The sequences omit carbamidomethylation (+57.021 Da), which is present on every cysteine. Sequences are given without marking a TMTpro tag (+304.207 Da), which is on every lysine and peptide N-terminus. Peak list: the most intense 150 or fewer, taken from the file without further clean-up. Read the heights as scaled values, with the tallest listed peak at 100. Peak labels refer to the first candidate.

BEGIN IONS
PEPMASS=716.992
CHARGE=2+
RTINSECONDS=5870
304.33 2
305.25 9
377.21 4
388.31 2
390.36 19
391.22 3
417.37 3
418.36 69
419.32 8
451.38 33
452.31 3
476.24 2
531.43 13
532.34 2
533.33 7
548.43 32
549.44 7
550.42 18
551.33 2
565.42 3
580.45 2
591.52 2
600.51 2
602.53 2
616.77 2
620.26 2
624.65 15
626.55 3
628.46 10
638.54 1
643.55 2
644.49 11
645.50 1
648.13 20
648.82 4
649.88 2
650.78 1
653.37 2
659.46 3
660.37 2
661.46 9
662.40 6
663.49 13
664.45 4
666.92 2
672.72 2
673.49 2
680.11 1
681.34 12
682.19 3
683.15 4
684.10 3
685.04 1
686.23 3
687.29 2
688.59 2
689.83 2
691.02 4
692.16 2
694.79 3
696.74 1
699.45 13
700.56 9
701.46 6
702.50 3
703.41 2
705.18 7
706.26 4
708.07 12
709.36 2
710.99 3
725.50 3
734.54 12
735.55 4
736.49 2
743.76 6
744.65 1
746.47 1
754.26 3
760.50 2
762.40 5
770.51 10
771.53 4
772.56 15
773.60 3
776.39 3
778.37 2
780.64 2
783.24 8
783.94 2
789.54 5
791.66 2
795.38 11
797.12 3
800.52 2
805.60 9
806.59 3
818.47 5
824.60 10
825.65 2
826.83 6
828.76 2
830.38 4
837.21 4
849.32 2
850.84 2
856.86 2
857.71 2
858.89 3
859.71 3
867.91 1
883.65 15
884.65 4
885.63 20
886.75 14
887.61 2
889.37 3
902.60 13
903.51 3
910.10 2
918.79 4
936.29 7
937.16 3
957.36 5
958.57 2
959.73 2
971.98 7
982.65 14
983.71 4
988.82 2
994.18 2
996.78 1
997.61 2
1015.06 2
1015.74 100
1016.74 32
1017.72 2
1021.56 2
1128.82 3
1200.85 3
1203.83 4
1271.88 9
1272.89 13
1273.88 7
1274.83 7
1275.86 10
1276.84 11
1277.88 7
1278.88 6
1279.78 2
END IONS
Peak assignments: y1 (451.38); y2 (550.42); y3 (663.49); y4 (734.54); y5 (805.60); y7 (1015.74); b1 (418.36); b3 (628.46); b4 (699.45); b5 (770.51); b6 (883.65); b7 (982.65); a1 (390.36); a3 (600.51); precursor-H2O^2+ (708.07); b1 M+1 (419.32); y1 M+1 (452.31); y2 M+1 (551.33); y3 M+1 (664.45); y4 M+1 (735.55); b5 M+1 (771.53); y5 M+1 (806.59); b6 M+1 (884.65); b7 M+1 (983.71); y7 M+1 (1016.74)
Match: LPLAAIVK (99%)
Chemical formula: C56[13C]14H123N11[15N]4O15
Calculated monoisotopic mass: 1431.9674 Da
Share of listed intensity explained: 42%
Bonds covered: 6 of 7
Protein match: Metastasis-associated gene family, member 2 (Mta2, B2GV01)
Protein positions: 515-522
Species: Rattus norvegicus

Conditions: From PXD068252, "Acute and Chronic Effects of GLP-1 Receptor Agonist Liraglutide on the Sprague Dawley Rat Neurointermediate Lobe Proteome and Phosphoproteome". Species: Rattus norvegicus. Conditions of this sample: material: neurointermediate lobe of pituitary; strain: Sprague Dawley; fraction: 12. Proteins were subjected to digestion with trypsin. Spectra were acquired by CID fragmentation; the instrument was Orbitrap Fusion Lumos. Fragments were measured at unit resolution, so match them within 0.5 m/z.